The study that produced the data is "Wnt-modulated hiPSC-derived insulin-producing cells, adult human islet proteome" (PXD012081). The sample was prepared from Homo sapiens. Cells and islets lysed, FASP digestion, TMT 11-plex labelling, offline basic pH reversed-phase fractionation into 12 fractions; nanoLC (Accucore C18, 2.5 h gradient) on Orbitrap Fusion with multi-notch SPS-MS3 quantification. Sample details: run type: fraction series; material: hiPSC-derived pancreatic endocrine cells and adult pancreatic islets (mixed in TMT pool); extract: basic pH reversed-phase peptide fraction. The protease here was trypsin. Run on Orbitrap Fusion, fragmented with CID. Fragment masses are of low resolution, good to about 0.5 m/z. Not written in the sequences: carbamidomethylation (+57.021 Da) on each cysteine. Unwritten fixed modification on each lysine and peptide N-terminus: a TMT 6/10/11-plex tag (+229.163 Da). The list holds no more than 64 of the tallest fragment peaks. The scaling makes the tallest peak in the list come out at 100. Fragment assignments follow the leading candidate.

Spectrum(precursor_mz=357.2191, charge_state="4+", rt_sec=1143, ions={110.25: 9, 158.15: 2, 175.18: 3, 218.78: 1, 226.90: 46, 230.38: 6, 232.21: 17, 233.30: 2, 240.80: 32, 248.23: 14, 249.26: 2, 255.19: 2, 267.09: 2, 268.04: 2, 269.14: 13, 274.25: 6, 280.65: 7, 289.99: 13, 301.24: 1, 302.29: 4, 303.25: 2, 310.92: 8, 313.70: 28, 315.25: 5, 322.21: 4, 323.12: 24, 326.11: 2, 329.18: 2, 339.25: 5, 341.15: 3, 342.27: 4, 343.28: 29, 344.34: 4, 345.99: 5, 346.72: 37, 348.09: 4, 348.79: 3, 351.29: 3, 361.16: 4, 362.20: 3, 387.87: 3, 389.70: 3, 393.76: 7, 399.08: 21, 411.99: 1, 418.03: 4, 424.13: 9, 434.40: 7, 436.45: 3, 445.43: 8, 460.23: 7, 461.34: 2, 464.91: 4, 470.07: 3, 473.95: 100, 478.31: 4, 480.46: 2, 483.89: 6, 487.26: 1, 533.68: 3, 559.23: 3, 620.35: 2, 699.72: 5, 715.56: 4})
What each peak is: 175.18 is y(1) +R | 424.13 is y(5)++ | 473.95 is y(6)++ +V | 343.28 is b(1) +I | 480.46 is b(2) +H | 240.80 is b(2)++ | 315.25 is a(1) | 110.25 is immonium H
Possible peptides:
  IHVGEEKR (likely, 80%)
  other (unlikely, 20%)
Neutral mass: 1424.847 Da